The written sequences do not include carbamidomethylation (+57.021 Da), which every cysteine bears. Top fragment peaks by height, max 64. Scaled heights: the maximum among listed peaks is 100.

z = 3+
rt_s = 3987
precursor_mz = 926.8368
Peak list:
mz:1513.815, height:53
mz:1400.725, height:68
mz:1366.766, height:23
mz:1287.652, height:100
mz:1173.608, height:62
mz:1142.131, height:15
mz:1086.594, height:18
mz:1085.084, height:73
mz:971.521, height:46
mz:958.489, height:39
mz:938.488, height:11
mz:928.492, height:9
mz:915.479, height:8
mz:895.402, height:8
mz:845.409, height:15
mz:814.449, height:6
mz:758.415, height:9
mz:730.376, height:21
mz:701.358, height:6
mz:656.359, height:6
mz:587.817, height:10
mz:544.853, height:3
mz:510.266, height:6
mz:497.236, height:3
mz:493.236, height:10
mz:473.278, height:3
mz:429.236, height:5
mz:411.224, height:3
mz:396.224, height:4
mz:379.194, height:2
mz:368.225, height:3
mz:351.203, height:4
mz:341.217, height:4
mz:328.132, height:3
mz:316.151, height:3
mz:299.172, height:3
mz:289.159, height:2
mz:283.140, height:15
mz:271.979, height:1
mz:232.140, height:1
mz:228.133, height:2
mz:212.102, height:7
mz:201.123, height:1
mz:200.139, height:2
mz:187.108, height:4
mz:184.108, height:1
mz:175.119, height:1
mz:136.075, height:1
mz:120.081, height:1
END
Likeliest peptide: DVPNAINILSDILLNSKLDEQAINR, 0.99
Calculated mass: 2777.4923 Da
Precursor mass error: -1.3 ppm
Intensity explained: 75%
Cleavages seen: 14 of 24
Protein: mitochondrial processing peptidase (PPAR00522_LOCUS13793, A0A7S0V6E6)
Position in protein: 150-174
Peaks accounted for: 1287.652 -> y11, 1085.084 -> y19^2, 1400.725 -> y12, 1173.608 -> y10, 1513.815 -> y13, 971.521 -> y17^2, 958.489 -> y8, 730.376 -> y6, 1086.594 -> y9, 845.409 -> y7, 212.102 -> internal PN, 187.108 -> a2, 341.217 -> internal INI, 497.236 -> b5, 473.278 -> y4, 228.133 -> internal IN, 289.159 -> y2, 200.139 -> internal IN-CO, 175.119 -> y1, 184.108 -> internal PN-CO, 201.123 -> internal LS

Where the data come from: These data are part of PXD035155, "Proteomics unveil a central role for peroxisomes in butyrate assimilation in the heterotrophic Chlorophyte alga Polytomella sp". Sample organism: Polytomella sp. SAG 198.80. Experimental condition: strain: SAG 198.80; material: cells; medium: HBP medium with butyrate (1 gC/L); time: exponential growth phase. Proteins were subjected to digestion with trypsin. The mass spectrometer was Q Exactive HF.